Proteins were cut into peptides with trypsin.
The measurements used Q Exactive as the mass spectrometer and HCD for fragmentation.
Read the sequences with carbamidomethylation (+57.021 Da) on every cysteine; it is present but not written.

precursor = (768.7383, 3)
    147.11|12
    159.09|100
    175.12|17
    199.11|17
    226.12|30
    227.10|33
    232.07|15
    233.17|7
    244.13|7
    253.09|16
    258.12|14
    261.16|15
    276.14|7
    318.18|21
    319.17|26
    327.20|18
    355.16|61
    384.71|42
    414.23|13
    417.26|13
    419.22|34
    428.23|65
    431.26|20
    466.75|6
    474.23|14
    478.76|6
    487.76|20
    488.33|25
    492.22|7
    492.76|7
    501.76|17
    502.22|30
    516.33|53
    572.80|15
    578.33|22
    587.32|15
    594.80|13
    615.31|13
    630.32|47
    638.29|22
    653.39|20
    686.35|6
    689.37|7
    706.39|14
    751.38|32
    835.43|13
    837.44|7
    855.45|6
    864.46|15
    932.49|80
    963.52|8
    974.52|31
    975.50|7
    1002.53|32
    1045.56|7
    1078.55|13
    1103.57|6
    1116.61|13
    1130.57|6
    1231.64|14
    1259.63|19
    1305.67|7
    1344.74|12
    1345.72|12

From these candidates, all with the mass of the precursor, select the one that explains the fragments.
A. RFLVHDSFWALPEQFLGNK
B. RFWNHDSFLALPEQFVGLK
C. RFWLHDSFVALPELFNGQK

RFLVHDSFWALPEQFLGNK, listed as A.

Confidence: confident
Peak labels:
| m/z | ion |
|---|---|
| 159.09 | imm(W) |
| 932.49 | y8 |
| 428.23 | b7++ |
| 355.16 | int PEQ |
| 516.33 | b4 |
| 630.32 | b10++ |
| 384.71 | b6++ |
| 419.22 | b7-H2O++ |
| 227.10 | int PE |
| 1002.53 | b8 |
| 751.38 | b6-NH3 |
| 974.52 | a8 |
| 488.33 | a4 |
| 578.33 | y5 |
| 318.18 | y3 |
| 431.26 | y4 |
| 653.39 | b5 |
| 1259.63 | b10 |
| 327.20 | b5++ |
| 501.76 | b8++ |
| 199.11 | int PE-CO |
| 253.09 | int HD |
| 261.16 | y2 |
| 706.39 | y6 |
| 258.12 | int WA |
| 1231.64 | a10 |
| 1116.61 | y10 |
| 417.26 | b3 |
| 594.80 | b9++ |
| 835.43 | y7 |
| 615.31 | int PEQFL |
| 414.23 | y4-NH3 |
| 147.11 | y1 |
| 244.13 | y2-NH3 |
| 276.14 | int QF |
| 1045.56 | y9 |
| 492.76 | b8-H2O++ |
| 689.37 | y6-NH3 |
| 492.22 | int SFWA |
| 837.44 | b7-H2O |
| 855.45 | b7 |
| 466.75 | y8++ |